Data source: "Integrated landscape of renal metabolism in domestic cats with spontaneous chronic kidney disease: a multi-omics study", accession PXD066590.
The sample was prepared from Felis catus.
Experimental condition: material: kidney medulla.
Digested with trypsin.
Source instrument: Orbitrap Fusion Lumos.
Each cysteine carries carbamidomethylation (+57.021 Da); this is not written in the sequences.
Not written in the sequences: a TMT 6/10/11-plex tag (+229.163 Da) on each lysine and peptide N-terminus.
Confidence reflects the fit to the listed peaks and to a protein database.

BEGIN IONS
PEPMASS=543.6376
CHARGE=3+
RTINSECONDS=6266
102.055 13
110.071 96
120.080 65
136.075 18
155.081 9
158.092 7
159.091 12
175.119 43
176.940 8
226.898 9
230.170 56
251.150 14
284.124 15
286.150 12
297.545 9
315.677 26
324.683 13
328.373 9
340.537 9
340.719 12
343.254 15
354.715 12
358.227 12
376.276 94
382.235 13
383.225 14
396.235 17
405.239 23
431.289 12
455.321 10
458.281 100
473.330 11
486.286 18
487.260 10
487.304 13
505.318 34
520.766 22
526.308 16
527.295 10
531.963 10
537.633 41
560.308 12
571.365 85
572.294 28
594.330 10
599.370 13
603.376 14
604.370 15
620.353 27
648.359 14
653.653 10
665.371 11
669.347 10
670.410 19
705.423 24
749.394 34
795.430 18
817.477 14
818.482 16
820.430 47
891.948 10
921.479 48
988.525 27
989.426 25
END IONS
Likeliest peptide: LDLHTAEQAFVR
Estimated probability: 0.99
Not ruled out: none found
PTMs: only the fixed ones
Elemental formula: C70[13C]4H118N19[15N]O21
Theoretical neutral mass: 1627.8885 Da
Intensity explained: 52%
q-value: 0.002
Source protein: WD repeat-containing protein 35 (WDR35, A0ABI7XP18)
Location: 699-710
Organism: Felis catus
Fragment ions: 102.055 [imm(E)] | 110.071 [imm(H)] | 120.080 [imm(F)] | 158.092 [y1-NH3] | 175.119 [y1] | 230.170 [intact tag] | 251.150 [int. LH] | 343.254 [b1] | 354.715 [b4 2+] | 396.235 [b5-H2O 2+] | 405.239 [b5 2+] | 458.281 [b2] | 520.766 [y9-H2O 2+] | 537.633 [precursor-H2O 3+] | 560.308 [b8-H2O 2+] | 571.365 [b3] | 620.353 [y5] | 749.394 [y6] | 820.430 [y7] | 921.479 [y8]